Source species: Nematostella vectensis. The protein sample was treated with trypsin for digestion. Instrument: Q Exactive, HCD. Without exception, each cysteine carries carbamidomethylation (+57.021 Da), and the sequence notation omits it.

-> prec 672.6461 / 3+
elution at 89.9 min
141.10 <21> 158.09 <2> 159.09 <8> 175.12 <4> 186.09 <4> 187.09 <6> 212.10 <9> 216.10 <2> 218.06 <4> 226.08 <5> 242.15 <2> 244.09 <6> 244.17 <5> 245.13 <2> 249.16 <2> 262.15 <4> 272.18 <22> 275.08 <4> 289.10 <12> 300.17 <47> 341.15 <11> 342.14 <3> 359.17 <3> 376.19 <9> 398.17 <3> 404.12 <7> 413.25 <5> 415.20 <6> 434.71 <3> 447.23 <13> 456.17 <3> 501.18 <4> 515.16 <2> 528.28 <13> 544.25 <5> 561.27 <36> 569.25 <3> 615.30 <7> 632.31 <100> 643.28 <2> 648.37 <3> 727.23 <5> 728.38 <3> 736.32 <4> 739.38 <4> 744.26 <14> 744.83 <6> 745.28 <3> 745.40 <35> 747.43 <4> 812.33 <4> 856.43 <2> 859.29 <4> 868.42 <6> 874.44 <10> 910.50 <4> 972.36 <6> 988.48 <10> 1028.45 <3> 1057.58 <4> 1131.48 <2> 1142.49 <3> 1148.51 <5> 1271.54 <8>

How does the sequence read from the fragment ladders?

The neutral mass of the precursor (m/z 672.6461, 3+) is 2014.916 Da.

Take water plus a proton (19.018) as the start and read the y series from the C-terminus:
y1 175.12: +156.10 = R
y2 262.15: +87.03 = S
y3 376.19: +114.04 = N
y4 447.23: +71.04 = A
y5 561.27: +114.04 = N
y6 632.31: +71.04 = A
y7 745.40: +113.09 = L/I
y8 874.44: +129.04 = E
y9 988.48: +114.04 = N
y10 1148.51: +160.03 = C(+57.02)
End of the y ladder to MH+: 867.41 = residues left unassigned

b ions read from the N-terminal end; the starting point is a proton (1.007):
b2 300.17: +299.16 = a gap that could be L/I + W
b3 413.25: +113.08 = L/I
b4 528.28: +115.03 = D
b6 739.38: +211.10 = a gap that could be N + P
b7 868.42: +129.04 = E
b8 1028.45: +160.03 = C(+57.02)
b9 1142.49: +114.04 = N
b10 1271.54: +129.05 = E

Partial sequence: {299.16}LD{211.10}ECNELANANSR. Each L may be isoleucine.

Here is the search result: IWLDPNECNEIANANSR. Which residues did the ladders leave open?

The gap of 299.16 is IW, calculated 299.163.
The gap of 211.10 is PN, calculated 211.096.
Whole peptide: calculated 2014.917 Da, measured 2014.916.

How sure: firm, 99%
Matched peaks: 158.09 [y1-NH3]; 159.09 [imm W]; 175.12 [y1]; 186.09 [int(AN)]; 212.10 [int(PN)]; 216.10 [int(NE-CO)]; 226.08 [int(NE-H2O)]; 244.09 [int(NE)]; 245.13 [y2-NH3]; 262.15 [y2]; 272.18 [a2]; 275.08 [int(CN)]; 300.17 [b2]; 341.15 [int(PNE)]; 359.17 [y3-NH3]; 376.19 [y3]; 404.12 [int(NEC)]; 413.25 [b3]; 415.20 [int(WLD)]; 447.23 [y4]; 456.17 [int(DPNE)]; 501.18 [int(PNEC)]; 528.28 [b4]; 544.25 [y5-NH3]; 561.27 [y5]; 632.31 [y6]; 736.32 [y13-NH3(2+)]; 739.38 [b6]; 744.26 [int(PNECNE)]; 744.83 [y13(2+)]; 745.40 [y7]; 856.43 [y8-H2O]; 868.42 [b7]; 874.44 [y8]; 988.48 [y9]; 1028.45 [b8]; 1131.48 [y10-NH3]; 1142.49 [b9]; 1148.51 [y10]; 1271.54 [b10]